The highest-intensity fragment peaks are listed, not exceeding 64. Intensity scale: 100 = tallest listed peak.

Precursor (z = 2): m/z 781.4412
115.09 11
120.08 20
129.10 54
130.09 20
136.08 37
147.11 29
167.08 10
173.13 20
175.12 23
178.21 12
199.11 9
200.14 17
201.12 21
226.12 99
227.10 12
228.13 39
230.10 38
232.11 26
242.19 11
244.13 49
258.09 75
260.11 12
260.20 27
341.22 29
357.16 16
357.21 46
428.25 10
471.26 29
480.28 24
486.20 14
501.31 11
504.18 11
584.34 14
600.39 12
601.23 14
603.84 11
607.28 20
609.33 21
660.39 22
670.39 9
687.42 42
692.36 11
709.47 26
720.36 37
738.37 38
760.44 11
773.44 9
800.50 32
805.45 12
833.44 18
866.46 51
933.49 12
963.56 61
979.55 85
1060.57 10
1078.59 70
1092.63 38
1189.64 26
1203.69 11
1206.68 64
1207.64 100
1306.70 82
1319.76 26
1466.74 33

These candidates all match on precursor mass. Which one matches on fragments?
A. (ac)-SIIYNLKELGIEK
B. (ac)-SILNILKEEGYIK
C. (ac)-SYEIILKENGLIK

Option B: (ac)-SILNILKEEGYIK.

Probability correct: 90%
Annotation: 129.10 y1-18 | 130.09 y1-17 | 136.08 Y immonium | 147.11 y1 | 242.19 y2-18 | 260.20 y2 | 341.22 internal ILN | 480.28 y4 | 603.84 y10^2 | 609.33 y5 | 660.39 y11^2 | 720.36 y6-18 | 738.37 y6 | 866.46 y7 | 979.55 y8 | 1092.63 y9 | 1189.64 y10-17 | 1206.68 y10 | 1319.76 y11